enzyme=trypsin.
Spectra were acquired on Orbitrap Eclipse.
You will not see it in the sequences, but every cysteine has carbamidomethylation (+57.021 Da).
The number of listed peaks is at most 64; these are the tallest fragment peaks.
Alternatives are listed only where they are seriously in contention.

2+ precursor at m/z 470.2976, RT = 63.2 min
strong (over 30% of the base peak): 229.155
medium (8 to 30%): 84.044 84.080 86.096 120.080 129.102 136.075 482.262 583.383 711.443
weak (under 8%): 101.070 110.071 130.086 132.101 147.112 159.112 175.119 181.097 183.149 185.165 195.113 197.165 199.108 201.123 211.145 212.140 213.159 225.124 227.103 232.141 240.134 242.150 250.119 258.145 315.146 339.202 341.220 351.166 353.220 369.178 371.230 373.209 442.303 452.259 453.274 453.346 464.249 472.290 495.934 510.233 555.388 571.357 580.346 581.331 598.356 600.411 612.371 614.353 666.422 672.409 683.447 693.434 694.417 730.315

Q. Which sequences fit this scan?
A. KELVLQPL
Estimated confidence: secure
Also possible: none in contention

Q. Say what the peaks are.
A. 84.044: E-H2O immonium | 84.080: K-NH3 immonium | 86.096: L/I immonium | 101.070: Q immonium | 132.101: y1 | 185.165: internal LV-CO | 211.145: y2-H2O | 213.159: internal LV | 229.155: y2 | 240.134: b2-H2O | 242.150: internal LQ | 258.145: b2 | 339.202: y3-H2O | 341.220: internal VLQ | 353.220: b3-H2O | 371.230: b3 | 453.274: b4-NH3 | 555.388: a5 | 583.383: b5 | 683.447: a6 | 693.434: b6-H2O | 694.417: b6-NH3 | 711.443: b6

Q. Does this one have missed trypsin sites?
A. No cut occurred after K1, so the count is 1.

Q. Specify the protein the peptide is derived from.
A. Beta-glucosidase-like sfr2 (KIW84_040807, A0A9D4X830, Pisum sativum), residues 623 to 630.

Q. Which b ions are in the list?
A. b2, b3, b5 and b6.

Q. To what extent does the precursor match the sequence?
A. Calculated m/z: 470.2973; error: +0.6 ppm.